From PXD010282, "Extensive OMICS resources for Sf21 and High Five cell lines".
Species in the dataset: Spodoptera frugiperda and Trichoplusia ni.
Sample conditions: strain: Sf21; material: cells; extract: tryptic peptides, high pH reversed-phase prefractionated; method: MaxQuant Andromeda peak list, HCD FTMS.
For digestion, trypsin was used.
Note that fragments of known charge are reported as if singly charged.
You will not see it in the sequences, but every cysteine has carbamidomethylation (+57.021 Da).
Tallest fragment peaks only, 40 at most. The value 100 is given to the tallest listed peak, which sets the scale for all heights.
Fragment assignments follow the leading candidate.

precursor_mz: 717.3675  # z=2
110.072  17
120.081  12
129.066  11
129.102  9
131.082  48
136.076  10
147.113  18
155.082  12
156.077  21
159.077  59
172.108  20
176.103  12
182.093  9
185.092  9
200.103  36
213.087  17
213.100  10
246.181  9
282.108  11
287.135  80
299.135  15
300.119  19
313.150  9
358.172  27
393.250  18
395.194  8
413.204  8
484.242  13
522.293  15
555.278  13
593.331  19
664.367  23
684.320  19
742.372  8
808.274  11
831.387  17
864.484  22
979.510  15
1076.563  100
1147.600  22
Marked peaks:
* 147.113 = y1
* 246.181 = y2
* 393.250 = y3
* 522.293 = y4
* 593.331 = y5
* 664.367 = y6
* 864.484 = y8
* 979.510 = y9
* 1076.563 = y10
* 1147.600 = y11
* 159.077 = b2
* 287.135 = b3
* 358.172 = b4
* 129.102 = y1-H2O
* 131.082 = a2
* 172.108 = int(AQ-CO)
* 185.092 = int(PD-CO)
* 200.103 = int(AQ)
* 213.087 = int(PD)
* 282.108 = int(PDS-H2O)
* 300.119 = int(PDS)
* 413.204 = int(PDSL)
* 484.242 = int(PDSLA)
* 555.278 = int(PDSLAA)
* 120.081 = Imm-F
Peptide call: SAQAPDSLAAEFVK 99%
Precursor error: +0.4 ppm
Share of listed intensity explained: 77%
Cleavages seen: 11 of 13
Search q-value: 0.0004
Observed mass: 1432.720 Da